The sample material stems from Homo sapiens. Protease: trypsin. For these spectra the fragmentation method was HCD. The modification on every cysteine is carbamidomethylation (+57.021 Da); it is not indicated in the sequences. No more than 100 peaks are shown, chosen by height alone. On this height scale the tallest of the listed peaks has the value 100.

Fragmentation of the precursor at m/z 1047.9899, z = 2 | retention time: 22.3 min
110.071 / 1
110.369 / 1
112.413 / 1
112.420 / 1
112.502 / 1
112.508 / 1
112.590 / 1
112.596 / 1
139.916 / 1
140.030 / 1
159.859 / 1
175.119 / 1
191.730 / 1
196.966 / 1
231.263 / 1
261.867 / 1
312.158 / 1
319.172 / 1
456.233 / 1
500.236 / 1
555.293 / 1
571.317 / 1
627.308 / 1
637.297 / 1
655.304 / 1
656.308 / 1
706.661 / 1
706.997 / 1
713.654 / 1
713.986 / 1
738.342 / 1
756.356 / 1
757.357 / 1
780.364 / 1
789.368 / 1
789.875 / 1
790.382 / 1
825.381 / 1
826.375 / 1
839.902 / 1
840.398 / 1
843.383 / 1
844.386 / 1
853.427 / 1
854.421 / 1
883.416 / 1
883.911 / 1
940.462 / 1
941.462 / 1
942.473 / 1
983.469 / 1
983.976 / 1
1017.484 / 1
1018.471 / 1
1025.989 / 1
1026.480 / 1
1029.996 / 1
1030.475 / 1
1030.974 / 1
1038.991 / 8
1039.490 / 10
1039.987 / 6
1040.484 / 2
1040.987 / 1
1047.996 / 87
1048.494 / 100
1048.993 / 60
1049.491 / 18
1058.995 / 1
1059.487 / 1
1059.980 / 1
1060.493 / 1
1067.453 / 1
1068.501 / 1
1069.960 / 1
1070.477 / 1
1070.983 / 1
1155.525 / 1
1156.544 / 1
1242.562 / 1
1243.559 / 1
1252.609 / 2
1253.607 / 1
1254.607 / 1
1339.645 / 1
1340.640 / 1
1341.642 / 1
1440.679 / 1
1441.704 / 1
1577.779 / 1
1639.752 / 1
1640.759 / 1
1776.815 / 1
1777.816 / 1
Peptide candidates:
  ESLSTHTSPSQSPNSVHGSR: secure
Precursor mass error: -3.5 ppm
Matched intensity: 96%
Protein match: Rabenosyn-5 (RBSN, Q9H1K0)
Residues: 208-227
Precursor neutral mass: 2093.965 Da
Stretches of unproven order: S2-L3, P9-S10, P13-S15, G18-S19
Peak identities: H immonium at 110.071, y1 at 175.119, b3-H2O at 312.158, y3 at 319.172, y4 at 456.233, b5-H2O at 500.236, y5 at 555.293, a6 at 627.308, b6-H2O at 637.297, b6 at 655.304, b6 iso1 at 656.308, b7-H2O at 738.342, b7 at 756.356, b7 iso1 at 757.357, y15-H2O 2+ at 780.364, y15 2+ at 789.368, y15 2+ iso1 at 789.875, y15 2+ iso2 at 790.382, b8-H2O at 825.381, y16 2+ at 839.902, y16 2+ iso1 at 840.398, b8 at 843.383, b8 iso1 at 844.386, y8 at 853.427, y17 2+ at 883.416, y17 2+ iso1 at 883.911, y9 at 940.462, y9 iso1 at 941.462, y9 iso2 at 942.473, y19 2+ at 983.469, y19 2+ iso1 at 983.976, precursor-H2O 2+ at 1038.991, precursor-H2O 2+ iso1 at 1039.490, precursor-H2O 2+ iso2 at 1039.987, precursor-H2O 2+ iso3 at 1040.484, precursor 2+ at 1047.996, precursor 2+ iso1 at 1048.494, precursor 2+ iso2 at 1048.993, precursor 2+ iso3 at 1049.491, y10 at 1068.501, b11 at 1155.525, b12 at 1242.562, b12 iso1 at 1243.559, y12 at 1252.609, y12 iso1 at 1253.607, y12 iso2 at 1254.607, y13 at 1339.645, y13 iso1 at 1340.640, y13 iso2 at 1341.642, y14 at 1440.679, b16 at 1639.752, b16 iso1 at 1640.759, b17 at 1776.815, b17 iso1 at 1777.816